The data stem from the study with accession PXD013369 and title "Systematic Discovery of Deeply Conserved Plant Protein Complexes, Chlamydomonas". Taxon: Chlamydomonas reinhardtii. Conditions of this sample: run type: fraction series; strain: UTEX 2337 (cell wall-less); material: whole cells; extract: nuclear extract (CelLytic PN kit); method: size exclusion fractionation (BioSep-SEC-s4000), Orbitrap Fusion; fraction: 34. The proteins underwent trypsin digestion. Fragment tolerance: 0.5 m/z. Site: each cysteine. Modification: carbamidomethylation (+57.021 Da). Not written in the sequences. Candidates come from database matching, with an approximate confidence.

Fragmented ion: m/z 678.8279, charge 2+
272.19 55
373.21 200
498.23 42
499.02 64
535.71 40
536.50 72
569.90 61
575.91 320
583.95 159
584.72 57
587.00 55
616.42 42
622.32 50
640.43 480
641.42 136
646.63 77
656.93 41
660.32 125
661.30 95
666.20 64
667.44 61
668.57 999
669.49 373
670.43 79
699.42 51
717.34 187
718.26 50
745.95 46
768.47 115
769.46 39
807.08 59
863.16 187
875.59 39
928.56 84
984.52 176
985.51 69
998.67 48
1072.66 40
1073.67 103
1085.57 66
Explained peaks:
  373.21 y3
  587.00 y11++
  640.43 y6
  641.42 y6 M+1
  699.42 b7-H2O
  717.34 b7
  718.26 b7 M+1
  768.47 y8
  769.46 y8 M+1
  928.56 y9
  984.52 b10
  985.51 b10 M+1
  1085.57 b11
Shortlist:
1) LADECGAPGITPR, probability 99%
PTMs: only the fixed ones
Calculated mass: 1355.6503 Da
Precursor mass error: -6.7 ppm
Share of listed intensity explained: 33%
Bonds covered: 6 of 12
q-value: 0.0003
Protein's organism: Chlamydomonas reinhardtii
Precursor neutral mass: 1355.641 Da
Order taken from the database: L1-A2, D3-E4, G6-A7, P8-I10, P12-R13